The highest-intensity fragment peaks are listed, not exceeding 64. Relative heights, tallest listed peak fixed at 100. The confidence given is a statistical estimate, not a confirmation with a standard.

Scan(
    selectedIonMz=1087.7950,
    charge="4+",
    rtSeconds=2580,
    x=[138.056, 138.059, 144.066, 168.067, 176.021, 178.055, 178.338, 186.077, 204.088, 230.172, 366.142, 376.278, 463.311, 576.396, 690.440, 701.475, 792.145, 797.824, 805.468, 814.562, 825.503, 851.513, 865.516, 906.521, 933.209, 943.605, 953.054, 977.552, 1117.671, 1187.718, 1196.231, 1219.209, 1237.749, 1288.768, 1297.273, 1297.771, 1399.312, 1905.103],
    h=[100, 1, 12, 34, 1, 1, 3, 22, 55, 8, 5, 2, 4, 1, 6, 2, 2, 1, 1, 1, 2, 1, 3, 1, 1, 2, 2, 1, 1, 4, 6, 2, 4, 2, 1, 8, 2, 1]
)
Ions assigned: 138.056 HexNAc fragment oxonium | 204.088 HexNAc oxonium | 168.067 HexNAc-2H2O oxonium | 186.077 HexNAc-H2O oxonium | 144.066 HexNAc fragment oxonium | 230.172 tag ion | 1297.771 Y1 2+ | 690.440 y4 | 1196.231 Y0 2+ | 366.142 HexHexNAc oxonium | 463.311 y2 | 865.516 Y1 3+ | 376.278 y1 | 943.605 b4 | 1399.312 Y2 2+ | 701.475 b2 | 977.552 y7 | 576.396 y3 | 906.521 y6 | 797.824 Y0 3+ | 933.209 Y2 3+ | 805.468 y5 | 814.562 b3 | 851.513 b9 2+
Putative peptide: (+229.16)-NK(+229.16)LEK(+229.16)NATDNISK(+229.16), glycosylated (about 1956 Da of glycan, composition uncertain), taking the precursor as the M+1 isotope peak, 90%

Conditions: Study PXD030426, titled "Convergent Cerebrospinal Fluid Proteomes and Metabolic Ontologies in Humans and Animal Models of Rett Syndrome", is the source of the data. The study covers Homo sapiens and Rattus norvegicus. Digestion: trypsin. Fragmentation was carried out by HCD, with Orbitrap Fusion Lumos as the instrument.